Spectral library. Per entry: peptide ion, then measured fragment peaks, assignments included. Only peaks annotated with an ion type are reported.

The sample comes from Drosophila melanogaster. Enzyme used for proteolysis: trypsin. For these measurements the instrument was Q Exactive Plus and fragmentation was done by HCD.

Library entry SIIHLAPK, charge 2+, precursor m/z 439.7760
70.066	330	Imm-P
84.081	183	Imm-K-NH3
86.097	700	Imm-L/I
101.108	20	Imm-K
110.072	187	Imm-H
129.102	208	y1-H2O
130.087	63	y1-NH3
147.113	154	y1
173.129	999	a2
201.123	314	b2
223.156	32	internal IH-CO
226.155	84	y2-H2O
227.139	22	y2-NH3
244.166	261	y2
251.150	140	internal IH
283.176	150	y5 2+
315.203	122	y3
322.187	81	internal HLA
339.719	317	y6 2+
364.235	75	internal IIH
396.261	34	y7 2+
423.272	30	a4
428.287	105	y4
435.272	130	internal IHLA
451.266	88	b4
536.355	21	a5
564.351	71	b5
565.346	230	y5
617.376	19	b6-H2O
635.387	119	b6
678.430	357	y6
Estimated probability: 99%

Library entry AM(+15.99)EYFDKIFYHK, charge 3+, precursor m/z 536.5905
120.081	483	Imm-F
129.103	999	y1-H2O
130.087	299	y1-NH3
136.076	445	Imm-Y
147.113	431	y1
155.082	639	b2-CH4SO
219.080	443	b2
266.162	339	y2-H2O
284.124	141	b3-CH4SO
284.172	329	y2
348.122	168	b3
354.199	126	y5 2+
418.245	127	y6 2+
447.235	240	y3
448.198	211	internal FYH
515.258	475	parent-CH4SO 3+
540.289	143	y8-H2O 2+
549.294	203	y8 2+
576.293	176	y4-H2O
594.304	564	y4
621.820	108	y9-H2O 2+
630.824	339	y9 2+
686.340	405	y10-H2O 2+
695.346	751	y10 2+
707.389	350	y5
709.284	123	b6-CH4SO
736.863	196	y11-CH4SO 2+
759.858	111	y11-H2O 2+
768.867	246	y11 2+
835.482	158	y6
950.506	113	y7
1097.584	104	y8
Estimated probability: 99%

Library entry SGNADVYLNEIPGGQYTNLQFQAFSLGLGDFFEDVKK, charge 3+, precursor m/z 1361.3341
330.141	41	b4
357.177	35	internal LNE
374.276	83	y3
427.157	75	b5-H2O
428.139	45	b5-NH3
445.168	111	b5
489.303	43	y4
520.240	47	internal YLNE
526.226	73	b6-H2O
527.207	74	b6-NH3
544.236	135	b6
618.346	32	y5
689.288	44	b7-H2O
690.272	85	b7-NH3
707.299	111	b7
765.414	30	y6
803.355	65	b8-NH3
820.383	107	b8
912.482	117	y7
917.400	47	b9-NH3
934.430	34	b9
974.497	26	y17 2+
1045.457	36	b10-H2O
1046.443	117	b10-NH3
1063.468	231	b10
1084.531	150	y9
1148.556	28	a11
1158.541	40	b11-H2O
1159.528	97	b11-NH3
1176.553	167	b11
1197.614	38	y10
1254.636	225	y11
1284.144	29	y22 2+
1367.721	73	y12
1405.196	30	y25 2+
1444.718	44	y26-H2O 2+
1445.214	140	y26-NH3 2+
1453.722	999	y26 2+
1510.264	123	y27 2+
1574.786	40	y28 2+
1601.821	89	y14
1631.809	101	y29 2+
1672.859	87	y15
1688.350	76	y30 2+
1769.880	98	y31 2+
1800.916	42	y16
1947.983	65	y17
2076.043	41	y18
Estimated probability: 99%